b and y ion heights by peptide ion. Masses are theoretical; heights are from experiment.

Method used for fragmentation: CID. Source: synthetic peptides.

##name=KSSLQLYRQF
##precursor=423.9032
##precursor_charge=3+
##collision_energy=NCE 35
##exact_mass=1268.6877
Product m/z,height,assignment
152.087,3,b3^2
166.086,145,y1
208.629,13,b4^2
216.134,25,b2
272.658,869,b5^2
294.145,38,y2
303.166,31,b3
307.158,481,y4^2
329.200,522,b6^2
363.700,498,y5^2
410.732,182,b7^2
416.250,433,b4
450.246,371,y3
484.272,10,y7^2
488.782,110,b8^2
544.309,926,b5
552.812,406,b9^2
571.304,24,y9^2
613.309,1000,y4
657.393,283,b6
726.393,640,y5
820.456,6,b7
854.452,1,y6

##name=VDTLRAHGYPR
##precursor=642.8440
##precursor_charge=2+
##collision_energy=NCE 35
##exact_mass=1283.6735
Product m/z,height,assignment
215.103,9,b2
272.172,23,y2
293.171,1,b5^2
315.161,2,y5^2
316.150,6,b3
350.680,2,y6^2
397.219,2,b7^2
425.730,13,b8^2
429.234,21,b4
435.235,9,y3
485.272,28,y8^2
492.257,33,y4
507.262,12,b9^2
535.796,1000,y9^2
555.788,9,b10^2
585.336,34,b5
593.310,9,y10^2
629.315,42,y5
656.373,6,b6
700.353,72,y6
793.432,17,b7
850.453,13,b8
856.454,16,y7
969.538,4,y8
1013.516,57,b9
1070.585,1,y9
1110.569,15,b10

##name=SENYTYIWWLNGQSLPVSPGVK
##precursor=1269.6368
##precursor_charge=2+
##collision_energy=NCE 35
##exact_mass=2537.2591
Product m/z,height,assignment
400.255,129,y4
487.287,187,y5
494.188,11,b4
586.356,10,y6
595.236,11,b5
683.409,1000,y7
741.409,33,y14^2
758.299,31,b6
796.493,144,y8
871.383,86,b7
883.525,230,y9
890.991,2,y16^2
972.523,1,y17^2
1011.583,59,y10
1057.463,127,b8
1068.605,298,y11
1104.578,6,y19^2
1161.599,8,y20^2
1182.648,554,y12
1243.542,151,b9
1295.732,423,y13
1356.626,141,b10
1470.669,80,b11
1481.811,673,y14
1527.690,41,b12
1655.749,140,b13
1667.890,733,y15
1742.781,91,b14
1780.974,178,y16
1855.865,390,b15
1944.038,60,y17
1952.918,4,b16